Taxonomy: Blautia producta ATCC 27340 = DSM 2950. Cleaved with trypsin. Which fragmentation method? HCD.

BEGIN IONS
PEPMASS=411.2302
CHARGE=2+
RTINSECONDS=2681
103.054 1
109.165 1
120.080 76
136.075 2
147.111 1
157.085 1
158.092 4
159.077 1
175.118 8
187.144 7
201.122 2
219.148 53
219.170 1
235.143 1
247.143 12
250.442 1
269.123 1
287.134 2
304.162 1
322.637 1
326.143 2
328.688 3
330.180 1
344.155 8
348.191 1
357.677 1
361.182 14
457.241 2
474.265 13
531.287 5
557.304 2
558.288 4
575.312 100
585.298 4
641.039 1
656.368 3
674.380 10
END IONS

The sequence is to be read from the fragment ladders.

The uncharged mass of the precursor at m/z 411.2302 (2+) is 820.446 Da.

y series read C-terminus first; origin at water plus a proton (19.018):
y1 175.118: +156.100 = R
y2 304.162: +129.044 = E
y3 361.182: +57.020 = G
y4 474.265: +113.083 = L/I
y5 575.312: +101.047 = T
y6 674.380: +99.068 = V
Taking the last y ion from MH+ leaves 147.07 = F

b series, N-terminal end first, starting from the mass of a proton (1.007):
b2 247.143: +246.136 = a gap that fits F + V (order open)
b3 348.191: +101.048 = T

The sequence assigned to this spectrum is FVTIGER, and its computed mass is 820.444 Da. The masses do not tell L from I, so that choice is not read from the ladders.

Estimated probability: 0.99
Peak labels:
y1 175.118
y2 304.162
y3 361.182
y4 474.265
y5 575.312
y6 674.380
b2 247.143
b3 348.191
y1-NH3 158.092
y2-NH3 287.134
y3-NH3 344.155
y4-NH3 457.241
y5-H2O 557.304
y5-NH3 558.288
y6-H2O 656.368
y6-H2O^2 328.688
b3-H2O 330.180
a2 219.148
VT internal 201.122
immonium F 120.080